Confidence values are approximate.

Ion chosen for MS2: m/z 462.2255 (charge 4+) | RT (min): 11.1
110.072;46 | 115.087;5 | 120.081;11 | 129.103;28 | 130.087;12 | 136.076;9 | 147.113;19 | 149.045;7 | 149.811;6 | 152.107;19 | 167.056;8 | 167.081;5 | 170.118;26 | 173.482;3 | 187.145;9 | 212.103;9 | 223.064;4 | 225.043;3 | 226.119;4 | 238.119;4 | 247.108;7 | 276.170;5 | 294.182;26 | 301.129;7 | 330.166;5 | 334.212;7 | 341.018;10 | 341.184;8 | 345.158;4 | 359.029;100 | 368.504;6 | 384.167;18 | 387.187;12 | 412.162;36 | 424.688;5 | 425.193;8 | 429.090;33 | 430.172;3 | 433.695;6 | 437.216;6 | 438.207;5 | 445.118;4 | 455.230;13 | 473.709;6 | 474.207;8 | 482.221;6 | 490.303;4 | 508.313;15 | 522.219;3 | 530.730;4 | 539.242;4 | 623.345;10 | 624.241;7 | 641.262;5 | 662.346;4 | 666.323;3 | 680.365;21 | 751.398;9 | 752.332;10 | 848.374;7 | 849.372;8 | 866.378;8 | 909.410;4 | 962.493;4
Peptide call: EYHPDKNPNAGDK(+86.04)FK - good
PTMs: hydroxyisobutyrylation on K13; Monoisotopic mass: 1844.8693 Da; Precursor mass error: +1.9 ppm; Explained intensity: 45%; Cleavages seen: 8 of 14; Protein: DnaJ homolog subfamily A member 2 (Dnaja2, Q9QYJ0); Location: 34-48; Organism: Mus musculus; Neutral mass: 1844.873 Da
Peak identities: 147.113: y1; 294.182: y2; 508.313: y3; 623.345: y4; 680.365: y5; 751.398: y6; 962.493: y8; 430.172: b3; 129.103: y1-H2O; 130.087: y1-NH3; 276.170: y2-H2O; 490.303: y3-H2O; 662.346: y5-H2O; 412.162: b3-H2O; 624.241: b5-H2O; 752.332: b6-H2O; 866.378: b7-H2O; 433.695: b7-H2O++; 482.221: b8-H2O++; 539.242: b9-H2O++; 341.184: int(PDK); 387.187: int(GDK(+86.04)); 666.323: int(PDKNPN); 110.072: immonium H; 120.081: immonium F; 136.076: immonium Y

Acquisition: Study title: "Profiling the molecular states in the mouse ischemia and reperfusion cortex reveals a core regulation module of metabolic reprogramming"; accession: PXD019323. Taxonomy: Mus musculus. Protein cleavage by trypsin. The instrument was Q Exactive Plus, and the fragmentation method was HCD.